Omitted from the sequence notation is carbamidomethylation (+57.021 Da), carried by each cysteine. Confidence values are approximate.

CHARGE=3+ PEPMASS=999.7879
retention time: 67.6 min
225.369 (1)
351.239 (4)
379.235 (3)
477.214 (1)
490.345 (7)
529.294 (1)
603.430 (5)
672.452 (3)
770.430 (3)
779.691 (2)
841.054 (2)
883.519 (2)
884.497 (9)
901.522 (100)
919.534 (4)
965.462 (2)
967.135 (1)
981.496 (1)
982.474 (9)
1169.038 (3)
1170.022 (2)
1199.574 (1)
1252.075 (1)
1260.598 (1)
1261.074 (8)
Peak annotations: y5 529.294, y9 965.462, y11 1199.574, y22++ 1169.038, y24++ 1261.074, b4 477.214, y24-H2O++ 1252.075, b4-H3PO4 379.235, precursor-H3PO4+++ 967.135
Top candidate: IS[Phospho]PVPSPESAYTAETTSPHPSHDGSSFK[Label:2H(4)], probability 60%

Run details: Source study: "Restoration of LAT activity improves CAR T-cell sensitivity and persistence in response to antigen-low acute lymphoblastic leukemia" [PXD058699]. This sample is of Homo sapiens origin. The sample: strain: Jurkat (CD22BBz CAR clone) co-incubated with NALM6; material: cells; time: 15 min co-incubation; extract: phosphopeptides (TiO2 and Fe-NTA enrichment); fraction: high pH fraction 11. Proteolysis: trypsin. Fragmentation by HCD; spectra measured on Q Exactive HF-X.